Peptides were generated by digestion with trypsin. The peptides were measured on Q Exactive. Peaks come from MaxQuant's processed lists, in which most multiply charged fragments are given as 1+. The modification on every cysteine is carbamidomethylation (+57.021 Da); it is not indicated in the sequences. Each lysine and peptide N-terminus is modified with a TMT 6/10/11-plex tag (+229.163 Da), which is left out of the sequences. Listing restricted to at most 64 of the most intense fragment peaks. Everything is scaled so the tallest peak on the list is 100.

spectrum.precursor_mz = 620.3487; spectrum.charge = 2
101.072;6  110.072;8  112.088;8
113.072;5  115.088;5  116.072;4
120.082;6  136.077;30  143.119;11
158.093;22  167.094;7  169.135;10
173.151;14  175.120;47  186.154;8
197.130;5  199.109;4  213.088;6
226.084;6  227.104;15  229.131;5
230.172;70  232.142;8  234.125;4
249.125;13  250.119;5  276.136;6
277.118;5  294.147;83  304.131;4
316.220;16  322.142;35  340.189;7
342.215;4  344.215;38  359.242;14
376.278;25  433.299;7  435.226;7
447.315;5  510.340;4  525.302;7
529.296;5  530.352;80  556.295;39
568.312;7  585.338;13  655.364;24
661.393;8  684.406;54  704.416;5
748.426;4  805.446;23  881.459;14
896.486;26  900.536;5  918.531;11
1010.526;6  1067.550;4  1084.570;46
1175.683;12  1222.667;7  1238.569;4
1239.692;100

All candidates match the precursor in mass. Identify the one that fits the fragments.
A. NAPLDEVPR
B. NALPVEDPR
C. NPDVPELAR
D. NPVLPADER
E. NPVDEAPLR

The answer is C, NPDVPELAR.

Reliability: confident
Peak assignments: 112.088: immonium R-NH3, 158.093: y1-NH3, 175.120: y1, 229.131: y2-NH3, 230.172: intact tag, 316.220: a1, 340.189: int. PEL, 342.215: y3-NH3, 344.215: b1, 359.242: y3, 556.295: b3, 568.312: y5-NH3, 585.338: y5, 655.364: b4, 684.406: y6, 881.459: b6, 896.486: y8, 1239.692: parent